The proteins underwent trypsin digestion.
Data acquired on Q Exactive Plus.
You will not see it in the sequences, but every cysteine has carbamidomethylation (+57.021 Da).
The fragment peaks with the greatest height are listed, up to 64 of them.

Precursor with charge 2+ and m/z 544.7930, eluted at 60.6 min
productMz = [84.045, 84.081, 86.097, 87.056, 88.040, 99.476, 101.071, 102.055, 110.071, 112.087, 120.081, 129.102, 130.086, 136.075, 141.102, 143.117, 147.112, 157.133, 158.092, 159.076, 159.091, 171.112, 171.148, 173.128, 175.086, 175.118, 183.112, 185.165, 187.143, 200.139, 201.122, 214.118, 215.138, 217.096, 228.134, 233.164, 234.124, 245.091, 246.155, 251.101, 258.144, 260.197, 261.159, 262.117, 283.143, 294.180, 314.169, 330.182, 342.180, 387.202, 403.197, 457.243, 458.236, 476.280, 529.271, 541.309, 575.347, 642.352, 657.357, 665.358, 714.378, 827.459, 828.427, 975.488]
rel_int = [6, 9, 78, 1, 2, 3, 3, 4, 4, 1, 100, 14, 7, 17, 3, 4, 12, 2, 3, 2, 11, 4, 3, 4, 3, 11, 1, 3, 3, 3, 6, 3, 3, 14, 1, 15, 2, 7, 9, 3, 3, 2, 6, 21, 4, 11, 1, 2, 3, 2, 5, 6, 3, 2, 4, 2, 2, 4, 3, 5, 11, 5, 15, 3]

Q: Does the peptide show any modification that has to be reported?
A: Modifications to report: none.

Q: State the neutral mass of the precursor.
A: Using (m/z − 1.00728) × 2, the mass is 1087.571 Da.

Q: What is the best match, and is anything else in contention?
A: FNLGLSYFK (99%)

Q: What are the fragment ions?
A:
m/z 84.081: immonium K-NH3
m/z 86.097: immonium L/I
m/z 87.056: immonium N
m/z 120.081: immonium F
m/z 129.102: y1-H2O+
m/z 130.086: y1-NH3+
m/z 136.075: immonium Y
m/z 143.117: int LG-CO
m/z 147.112: y1+
m/z 171.112: int LG
m/z 173.128: int LS-CO
m/z 183.112: int LS-H2O
m/z 200.139: int NL-CO
m/z 201.122: int LS
m/z 228.134: int NL
m/z 234.124: a2+
m/z 245.091: b2-NH3+
m/z 251.101: int SY
m/z 258.144: int GLS
m/z 262.117: b2+
m/z 294.180: y2+
m/z 457.243: y3+
m/z 657.357: y5+
m/z 714.378: y6+
m/z 827.459: y7+

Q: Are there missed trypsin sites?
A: There are none.

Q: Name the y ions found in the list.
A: y1, y2, y3, y5, y6 and y7.

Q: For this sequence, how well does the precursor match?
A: From the calculated m/z, 544.7924, an error of +1.1 ppm follows.

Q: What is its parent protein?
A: DNA-directed RNA polymerase subunit beta (rpoB, A0T0D7), residues 535 to 543.